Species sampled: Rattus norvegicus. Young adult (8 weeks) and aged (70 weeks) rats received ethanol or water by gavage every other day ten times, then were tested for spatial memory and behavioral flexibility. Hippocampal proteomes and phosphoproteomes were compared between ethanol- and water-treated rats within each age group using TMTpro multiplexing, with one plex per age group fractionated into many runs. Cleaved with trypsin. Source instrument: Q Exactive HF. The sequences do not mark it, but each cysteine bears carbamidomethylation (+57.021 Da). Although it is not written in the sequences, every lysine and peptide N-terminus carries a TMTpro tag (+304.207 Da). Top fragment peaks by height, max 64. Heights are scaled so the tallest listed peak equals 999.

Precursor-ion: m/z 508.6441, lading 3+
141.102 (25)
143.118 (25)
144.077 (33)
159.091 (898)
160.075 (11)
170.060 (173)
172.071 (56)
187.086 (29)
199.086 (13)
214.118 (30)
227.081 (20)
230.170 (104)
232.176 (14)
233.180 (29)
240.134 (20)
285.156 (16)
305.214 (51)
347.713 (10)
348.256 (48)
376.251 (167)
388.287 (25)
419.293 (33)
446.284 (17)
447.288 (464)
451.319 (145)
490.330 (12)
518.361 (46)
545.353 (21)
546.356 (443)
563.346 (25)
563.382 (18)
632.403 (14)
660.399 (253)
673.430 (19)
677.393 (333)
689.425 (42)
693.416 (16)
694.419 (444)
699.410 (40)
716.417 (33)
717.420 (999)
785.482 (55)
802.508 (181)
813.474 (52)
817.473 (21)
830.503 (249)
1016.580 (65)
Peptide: AAVNGLWGK
Confidence: 0.99
Modifications: only the fixed ones
Formula: C58[13C]14H116N14[15N]4O17
Calculated monoisotopic mass: 1522.9117 Da
Bond coverage: 8 of 8
Precursor neutral mass: 1522.910 Da
Order taken from the database: none
Labelled peaks:
144.077,internal NG-CO
159.091,immonium W
172.071,internal NG
214.118,internal VN
285.156,internal AVN
305.214,intact tag
347.713,y3++
348.256,a1+
376.251,b1+
419.293,a2+
447.288,b2+
451.319,y1+
490.330,y2-H2O+
518.361,a3+
546.356,b3+
632.403,a4+
660.399,b4+
677.393,y3-NH3+
689.425,a5+
694.419,y3+
699.410,b5-H2O+
717.420,b5+
802.508,a6+
813.474,b6-NH3+
830.503,b6+
1016.580,b7+